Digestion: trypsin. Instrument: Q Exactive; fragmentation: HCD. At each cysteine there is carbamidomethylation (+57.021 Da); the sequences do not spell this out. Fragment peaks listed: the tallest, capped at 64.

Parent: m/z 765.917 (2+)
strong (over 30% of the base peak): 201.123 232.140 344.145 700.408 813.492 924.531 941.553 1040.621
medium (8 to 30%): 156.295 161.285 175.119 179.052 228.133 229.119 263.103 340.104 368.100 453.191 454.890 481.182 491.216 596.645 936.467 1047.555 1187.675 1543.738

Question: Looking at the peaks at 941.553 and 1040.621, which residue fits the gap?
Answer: Delta = 99.068; match: valine (V) (residue mass 99.068).

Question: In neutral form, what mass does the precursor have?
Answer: 1529.819 Da, obtained as 2 × (m/z − 1.00728).

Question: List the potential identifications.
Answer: DLDFVQLNQLIGR (firm)

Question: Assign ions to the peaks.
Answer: y(1) (175.119) | y(2) (232.140) | y(6) (700.408) | y(7) (813.492) | y(8) (941.553) | y(9) (1040.621) | b(2) (229.119) | b(3) (344.145) | b(4) (491.216) | y(8)-NH3 (924.531) | a(2) (201.123) | internal-VQ (228.133) | internal-DF (263.103)

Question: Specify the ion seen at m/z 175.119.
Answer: That's y(1) at m/z 175.119, in other words the last residue (R), charge 1+.

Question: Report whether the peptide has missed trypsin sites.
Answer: No missed sites.

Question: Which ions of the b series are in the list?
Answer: b2, b3 and b4.

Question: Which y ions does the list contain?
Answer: y1, y2, y6, y7, y8 and y9.